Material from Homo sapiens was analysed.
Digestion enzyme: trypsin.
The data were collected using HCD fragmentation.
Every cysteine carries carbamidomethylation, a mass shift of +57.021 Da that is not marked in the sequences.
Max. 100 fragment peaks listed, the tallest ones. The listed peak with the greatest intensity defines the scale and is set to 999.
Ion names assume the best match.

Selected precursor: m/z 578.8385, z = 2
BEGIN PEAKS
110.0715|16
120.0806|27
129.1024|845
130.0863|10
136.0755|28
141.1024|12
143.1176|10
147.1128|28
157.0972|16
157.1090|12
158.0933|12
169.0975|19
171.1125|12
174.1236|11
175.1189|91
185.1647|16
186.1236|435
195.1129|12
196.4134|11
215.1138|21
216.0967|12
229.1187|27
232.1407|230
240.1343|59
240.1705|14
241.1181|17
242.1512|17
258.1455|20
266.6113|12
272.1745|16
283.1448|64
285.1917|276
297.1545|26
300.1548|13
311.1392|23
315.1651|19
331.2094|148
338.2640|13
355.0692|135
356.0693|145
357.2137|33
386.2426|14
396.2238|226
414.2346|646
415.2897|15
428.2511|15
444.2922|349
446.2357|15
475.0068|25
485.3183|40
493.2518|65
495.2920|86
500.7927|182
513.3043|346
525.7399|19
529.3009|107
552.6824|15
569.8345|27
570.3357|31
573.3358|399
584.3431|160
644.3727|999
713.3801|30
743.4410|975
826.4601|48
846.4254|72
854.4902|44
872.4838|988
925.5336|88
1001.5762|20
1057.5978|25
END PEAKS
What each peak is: a2 = 129.1024; internal-VA-28 = 143.1176; b2 = 157.0972; y1-18 = 157.1090; y1-17 = 158.0933; internal-VA = 171.1125; y1 = 175.1189; internal-GK = 186.1236; y2-17 = 215.1138; internal-EV = 229.1187; y2 = 232.1407; internal-KE-18 = 240.1343; internal-KE = 258.1455; b3 = 285.1917; internal-GKE-18 = 297.1545; internal-EVA = 300.1548; internal-GKE = 315.1651; y3 = 331.2094; internal-KEV = 357.2137; a4 = 386.2426; b4-18 = 396.2238; b4 = 414.2346; internal-KEVA = 428.2511; y4 = 444.2922; b5-18 = 495.2920; y9^2 = 500.7927; b5 = 513.3043; y10^2 = 529.3009; p-18^2 = 569.8345; p-18^2 13C = 570.3357; y5 = 573.3358; b6 = 584.3431; y6 = 644.3727; b7 = 713.3801; y7 = 743.4410; b8 = 826.4601; y8 = 872.4838; b9 = 925.5336; y10 = 1057.5978
Candidates, best first:
  VGKEVAELVGR (99%)
Mods: none
Calculated mass: 1155.6612 Da
Precursor mass error: +1.1 ppm
Share of listed intensity explained: 89%
Cleavages seen: 10 of 10
From protein: NLR family member X1 (NLRX1, Q86UT6)
Residues: 518-528
Stretches of unproven order: none